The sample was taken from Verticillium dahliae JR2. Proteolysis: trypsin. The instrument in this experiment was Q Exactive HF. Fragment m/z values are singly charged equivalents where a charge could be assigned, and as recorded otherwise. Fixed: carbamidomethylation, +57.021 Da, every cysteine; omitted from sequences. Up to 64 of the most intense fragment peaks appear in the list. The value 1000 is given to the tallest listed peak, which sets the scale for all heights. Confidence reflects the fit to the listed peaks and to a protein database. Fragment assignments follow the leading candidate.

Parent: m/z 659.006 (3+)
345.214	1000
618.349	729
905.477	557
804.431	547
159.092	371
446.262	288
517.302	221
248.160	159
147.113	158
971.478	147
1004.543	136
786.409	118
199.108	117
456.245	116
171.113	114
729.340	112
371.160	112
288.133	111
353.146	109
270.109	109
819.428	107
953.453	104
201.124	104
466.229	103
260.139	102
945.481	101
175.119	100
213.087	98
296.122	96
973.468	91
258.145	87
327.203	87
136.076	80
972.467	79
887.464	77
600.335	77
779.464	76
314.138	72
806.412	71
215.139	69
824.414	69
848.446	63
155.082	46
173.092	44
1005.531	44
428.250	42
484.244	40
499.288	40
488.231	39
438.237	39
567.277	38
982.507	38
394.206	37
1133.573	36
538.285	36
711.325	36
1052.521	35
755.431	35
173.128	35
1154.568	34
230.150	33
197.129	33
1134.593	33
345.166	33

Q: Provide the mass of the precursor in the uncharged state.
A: 1973.996 Da, from (m/z − 1.00728) × 3.

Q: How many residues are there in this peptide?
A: 19 residues.

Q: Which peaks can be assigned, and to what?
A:
- 147.113: y1 +K
- 248.160: y2 +T
- 345.214: y3 +P
- 446.262: y4 +T
- 517.302: y5 +A
- 618.349: y6 +T
- 804.431: y7 +W
- 905.477: y8 +T
- 1004.543: y9 +V
- 1133.573: y10 +E
- 155.082: b2 +GP
- 270.109: b3 +D
- 371.160: b4 +T
- 484.244: b5 +I
- 729.340: b8 +TSG
- 971.478: b10 +LE
- 230.150: y2-H2O
- 327.203: y3-H2O
- 428.250: y4-H2O
- 499.288: y5-H2O
- 600.335: y6-H2O
- 786.409: y7-H2O
- 394.206: y7-NH3²⁺
- 887.464: y8-H2O
- 353.146: b4-H2O
- 466.229: b5-H2O
- 567.277: b6-H2O
- 711.325: b8-H2O
- 824.414: b9-H2O
- 953.453: b10-H2O
- 1052.521: b11-H2O
- 456.245: a5
- 171.113: GL internal
- 173.092: TA internal
- 173.128: VT-CO internal
- 197.129: TI-H2O internal
- 199.108: TP internal
- 201.124: VT internal
- 213.087: PD internal
- 215.139: TI internal
- 258.145: SGL internal
- 260.139: TW-CO internal
- 288.133: TW internal
- 314.138: PDT internal
- 159.092: Imm-W

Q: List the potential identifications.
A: GPDTITSGLEVTWTATPTK [99%]